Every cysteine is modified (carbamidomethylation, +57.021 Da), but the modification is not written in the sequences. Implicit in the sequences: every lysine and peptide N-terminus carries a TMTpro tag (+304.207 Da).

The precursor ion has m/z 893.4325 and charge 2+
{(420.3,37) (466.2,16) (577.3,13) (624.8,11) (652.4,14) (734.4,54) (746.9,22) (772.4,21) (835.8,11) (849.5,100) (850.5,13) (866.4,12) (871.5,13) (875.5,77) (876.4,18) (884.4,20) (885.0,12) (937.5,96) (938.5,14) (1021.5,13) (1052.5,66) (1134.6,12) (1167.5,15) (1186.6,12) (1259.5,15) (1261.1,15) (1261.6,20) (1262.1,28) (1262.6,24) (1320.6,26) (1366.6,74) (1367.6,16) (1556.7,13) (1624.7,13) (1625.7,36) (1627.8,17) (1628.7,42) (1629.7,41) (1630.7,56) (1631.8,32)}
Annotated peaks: 420.3: b1; 466.2: y4; 577.3: y5-H2O; 652.4: y6; 734.4: b4; 849.5: b5; 850.5: b5+i; 866.4: y8; 884.4: prec-H2O^2; 937.5: y9; 938.5: y9+i; 1021.5: b7; 1052.5: y10; 1134.6: b8; 1167.5: y11; 1320.6: b10; 1366.6: y13; 1367.6: y13+i
Proposed peptide: DAQDDATLGEYAGR
P(correct): 99%
Runners-up: none
Modified residues: only the fixed ones
Elemental formula: C68[13C]7H117N19[15N]2O29
Calculated mass: 1784.8502 Da
Cleavages seen: 8 of 13
Protein: Transcription termination/antitermination protein NusA (nusA, A0A291QH72)
Position in protein: 100-113
Organism: Streptomyces formicae
Observed mass: 1784.850 Da
Order not fixed by the main ion series: A2-Q3, G9-E10, Y11-R14

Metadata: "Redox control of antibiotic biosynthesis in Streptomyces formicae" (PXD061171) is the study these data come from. Source organism: Streptomyces formicae. The sample: material: whole-cell biomass; medium: SFM agar; time: 5 days growth. Proteins were cut into peptides with trypsin. How were the spectra acquired? On Orbitrap Eclipse, using CID. MS2 resolution: low (0.5 m/z tolerance).